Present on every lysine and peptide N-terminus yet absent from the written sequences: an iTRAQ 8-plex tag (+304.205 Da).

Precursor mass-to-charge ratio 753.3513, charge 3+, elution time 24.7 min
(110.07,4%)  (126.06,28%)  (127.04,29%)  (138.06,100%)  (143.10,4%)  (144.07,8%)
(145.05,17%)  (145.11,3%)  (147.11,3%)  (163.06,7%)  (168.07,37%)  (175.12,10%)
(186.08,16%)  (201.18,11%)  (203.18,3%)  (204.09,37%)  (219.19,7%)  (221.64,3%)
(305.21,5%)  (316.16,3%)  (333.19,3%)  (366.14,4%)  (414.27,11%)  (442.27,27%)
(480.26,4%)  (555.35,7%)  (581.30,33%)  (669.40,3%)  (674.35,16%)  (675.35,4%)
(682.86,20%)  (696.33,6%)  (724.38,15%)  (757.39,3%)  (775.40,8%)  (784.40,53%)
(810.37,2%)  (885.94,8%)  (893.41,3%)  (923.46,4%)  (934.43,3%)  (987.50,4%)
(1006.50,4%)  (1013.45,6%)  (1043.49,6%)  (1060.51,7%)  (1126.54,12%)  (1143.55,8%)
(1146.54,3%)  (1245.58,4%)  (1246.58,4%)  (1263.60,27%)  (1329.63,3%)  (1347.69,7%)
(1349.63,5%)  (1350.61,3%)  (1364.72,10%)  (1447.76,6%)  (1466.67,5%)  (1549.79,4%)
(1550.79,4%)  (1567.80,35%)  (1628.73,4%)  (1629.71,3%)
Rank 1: HLN(HexNAc2Hex3)DTFSAR via the M+1 peak, probability 90%
PTMs: an N-glycan of composition HexNAc2Hex3 on N3; Chemical formula: C86[13C]7H149N20[15N]O43; Calculated monoisotopic mass: 2256.0323 Da; Intensity explained: 61%; Bond coverage: 7 of 8; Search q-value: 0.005; Order not fixed by the main ion series: S7-A8
Assignments:
- 175.12: y1
- 333.19: y3
- 480.26: y4
- 581.30: y5
- 696.33: y6
- 810.37: y7
- 923.46: y8
- 442.27: b1
- 221.64: b1(2+)
- 555.35: b2
- 669.40: b3
- 316.16: y3-NH3
- 414.27: a1
- 138.06: HexNAc fragment
- 144.07: HexNAc fragment
- 168.07: HexNAc-2H2O
- 186.08: HexNAc-H2O
- 204.09: HexNAc
- 366.14: HexHexNAc
- 682.86: Y0(2+)
- 784.40: Y1(2+)
- 885.94: Y2(2+)
- 1364.72: Y0
- 1567.80: Y1
- 110.07: imm H
- 305.21: tag ion

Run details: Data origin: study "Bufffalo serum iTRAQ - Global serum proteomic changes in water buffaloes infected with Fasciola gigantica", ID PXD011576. The origin of the sample is Bos taurus. The sample: material: serum; extract: abundant protein depletion (ProteoMiner), tryptic peptides. Digested with trypsin. Mass spectrometer: LTQ Orbitrap. Fragmentation method: HCD.